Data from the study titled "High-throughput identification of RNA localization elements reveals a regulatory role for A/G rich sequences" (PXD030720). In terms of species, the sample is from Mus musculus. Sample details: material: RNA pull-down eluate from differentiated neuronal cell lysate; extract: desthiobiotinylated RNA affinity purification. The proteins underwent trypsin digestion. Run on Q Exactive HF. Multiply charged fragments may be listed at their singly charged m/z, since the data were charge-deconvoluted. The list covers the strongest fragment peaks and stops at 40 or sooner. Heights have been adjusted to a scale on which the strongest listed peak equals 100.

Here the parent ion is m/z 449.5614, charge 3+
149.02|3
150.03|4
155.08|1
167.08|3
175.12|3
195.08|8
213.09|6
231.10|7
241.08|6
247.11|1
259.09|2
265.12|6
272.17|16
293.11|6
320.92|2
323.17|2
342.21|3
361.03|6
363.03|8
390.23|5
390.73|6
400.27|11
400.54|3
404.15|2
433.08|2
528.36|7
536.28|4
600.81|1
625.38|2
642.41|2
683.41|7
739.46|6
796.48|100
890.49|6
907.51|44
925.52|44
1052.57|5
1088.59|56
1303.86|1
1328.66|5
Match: EEYEGPNKKPR, probability 99%
PTMs: none
Share of listed intensity explained: 81%
Bonds covered: 9 of 10
Source protein: Splicing factor, proline- and glutamine-rich (Sfpq, Q8VIJ6)
Location: 688-698
Taxon: Mus musculus
Measured neutral mass: 1345.662 Da
Residues whose order the peaks leave open: none
Interpreted peaks: 155.08 int GP; 175.12 y1; 231.10 a2; 241.08 b2-H2O; 259.09 b2; 265.12 int EY-CO; 272.17 y2; 293.11 int EY; 390.23 y7-NH3++; 400.27 y3; 404.15 b3-H2O; 528.36 y4; 536.28 y9-NH3++; 600.81 y10-NH3++; 625.38 y5-NH3; 642.41 y5; 739.46 y6; 796.48 y7; 907.51 y8-H2O; 925.52 y8; 1088.59 y9